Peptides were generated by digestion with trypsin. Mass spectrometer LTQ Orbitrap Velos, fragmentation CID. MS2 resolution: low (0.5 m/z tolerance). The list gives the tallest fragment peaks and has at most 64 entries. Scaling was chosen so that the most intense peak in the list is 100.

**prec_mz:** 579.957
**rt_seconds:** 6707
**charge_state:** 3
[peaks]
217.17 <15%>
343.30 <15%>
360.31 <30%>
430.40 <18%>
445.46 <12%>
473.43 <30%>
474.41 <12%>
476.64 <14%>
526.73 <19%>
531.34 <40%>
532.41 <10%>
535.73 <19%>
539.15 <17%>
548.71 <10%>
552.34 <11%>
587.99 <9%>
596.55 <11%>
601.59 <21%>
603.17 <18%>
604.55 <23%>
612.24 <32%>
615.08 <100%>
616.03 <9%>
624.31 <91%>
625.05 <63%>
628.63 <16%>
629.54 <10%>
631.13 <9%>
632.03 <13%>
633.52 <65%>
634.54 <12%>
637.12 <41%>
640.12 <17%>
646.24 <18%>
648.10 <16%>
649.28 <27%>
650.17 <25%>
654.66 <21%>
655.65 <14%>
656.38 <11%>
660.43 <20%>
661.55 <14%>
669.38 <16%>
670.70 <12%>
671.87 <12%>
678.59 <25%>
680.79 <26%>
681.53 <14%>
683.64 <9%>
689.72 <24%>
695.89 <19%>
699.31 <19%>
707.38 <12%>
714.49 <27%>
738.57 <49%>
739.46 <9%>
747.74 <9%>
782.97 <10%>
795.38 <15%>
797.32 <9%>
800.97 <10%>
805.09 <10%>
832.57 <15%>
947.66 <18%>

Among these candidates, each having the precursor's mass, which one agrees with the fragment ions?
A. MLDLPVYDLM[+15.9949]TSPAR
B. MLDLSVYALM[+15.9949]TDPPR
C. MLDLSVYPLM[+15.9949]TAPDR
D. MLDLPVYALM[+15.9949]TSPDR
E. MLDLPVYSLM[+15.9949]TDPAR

Option A.

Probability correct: 0.99
Fragment assignments: y11^2 (633.52), y5 (531.34), b4 (473.43), b3 (360.31), y6 (678.59), b10^2 (604.55), y6-H2O (660.43), y4 (430.40), b8 (947.66), b6 (669.38), a2 (217.17), y3 (343.30), b7 (832.57), b5-H2O (552.34), y5+i (532.41), y13^2 (747.74)